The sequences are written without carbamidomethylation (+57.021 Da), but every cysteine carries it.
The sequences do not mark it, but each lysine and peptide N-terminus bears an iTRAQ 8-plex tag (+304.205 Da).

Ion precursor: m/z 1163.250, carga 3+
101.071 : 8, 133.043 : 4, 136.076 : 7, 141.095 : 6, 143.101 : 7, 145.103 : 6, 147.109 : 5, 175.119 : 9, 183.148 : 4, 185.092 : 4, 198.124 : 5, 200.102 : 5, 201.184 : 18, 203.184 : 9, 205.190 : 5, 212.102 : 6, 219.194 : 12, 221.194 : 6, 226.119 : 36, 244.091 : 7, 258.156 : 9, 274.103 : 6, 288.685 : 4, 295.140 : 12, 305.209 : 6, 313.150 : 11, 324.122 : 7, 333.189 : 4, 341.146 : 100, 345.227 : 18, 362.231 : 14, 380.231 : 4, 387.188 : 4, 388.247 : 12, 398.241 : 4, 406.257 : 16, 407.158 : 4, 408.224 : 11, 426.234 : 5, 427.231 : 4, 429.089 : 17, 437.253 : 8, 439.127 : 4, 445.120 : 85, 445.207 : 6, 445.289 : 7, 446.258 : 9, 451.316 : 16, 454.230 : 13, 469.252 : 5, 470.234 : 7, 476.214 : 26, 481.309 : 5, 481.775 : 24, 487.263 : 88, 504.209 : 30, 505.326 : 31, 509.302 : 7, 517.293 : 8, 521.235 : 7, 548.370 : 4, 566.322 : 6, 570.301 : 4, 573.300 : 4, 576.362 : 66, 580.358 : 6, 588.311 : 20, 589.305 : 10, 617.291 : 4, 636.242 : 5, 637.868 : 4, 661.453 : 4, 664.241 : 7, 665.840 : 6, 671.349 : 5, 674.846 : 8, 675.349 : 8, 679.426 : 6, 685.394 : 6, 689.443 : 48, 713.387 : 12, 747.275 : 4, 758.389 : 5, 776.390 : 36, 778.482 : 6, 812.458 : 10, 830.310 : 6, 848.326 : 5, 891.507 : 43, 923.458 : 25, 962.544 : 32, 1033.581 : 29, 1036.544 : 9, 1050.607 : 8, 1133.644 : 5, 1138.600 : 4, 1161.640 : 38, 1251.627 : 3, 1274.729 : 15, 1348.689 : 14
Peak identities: 101.071 (imm Q), 133.043 (imm C(cam)), 136.076 (imm Y), 175.119 (y1), 198.124 (internal-PQ-CO), 200.102 (internal-AQ), 212.102 (internal-PGG), 226.119 (internal-PQ), 244.091 (internal-QD), 258.156 (y2-H2O), 274.103 (internal-SDA), 305.209 (intact tag), 313.150 (internal-TPGG), 333.189 (y3), 341.146 (internal-PQD), 387.188 (internal-AISD), 406.257 (b1), 407.158 (internal-QDY), 426.234 (internal-PGGTL), 439.127 (internal-DYC), 454.230 (internal-LPQD), 469.252 (y5-H2O), 470.234 (y5-NH3), 487.263 (y5), 504.209 (internal-PQDY), 505.326 (b2), 548.370 (a3), 570.301 (y6-H2O), 573.300 (internal-PGGTLF), 576.362 (b3), 588.311 (y6), 589.305 (y6 isotope), 661.453 (a4), 664.241 (internal-PQDYC), 665.840 (y14-H2O^2), 671.349 (y7-H2O), 674.846 (y14^2), 675.349 (y14^2 isotope), 689.443 (b4), 758.389 (y8-H2O), 776.390 (y8), 891.507 (b6), 923.458 (y9), 962.544 (b7), 1033.581 (b8), 1036.544 (y10), 1133.644 (a9), 1161.640 (b9), 1251.627 (y13), 1274.729 (b10), 1348.689 (y14)
Proposed sequence: TVAISDAAQLPQDYCTTPGGTLFSTTPGGTR, probability 99%
Bond coverage: 18 of 30
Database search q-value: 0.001

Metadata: Source organism: Rattus rattus. Experimental condition: material: INS-1E insulinoma cells; strain: INS-1E. Digestion was done with trypsin. The peptide ions were fragmented by HCD; the mass spectrometer was LTQ Orbitrap Velos.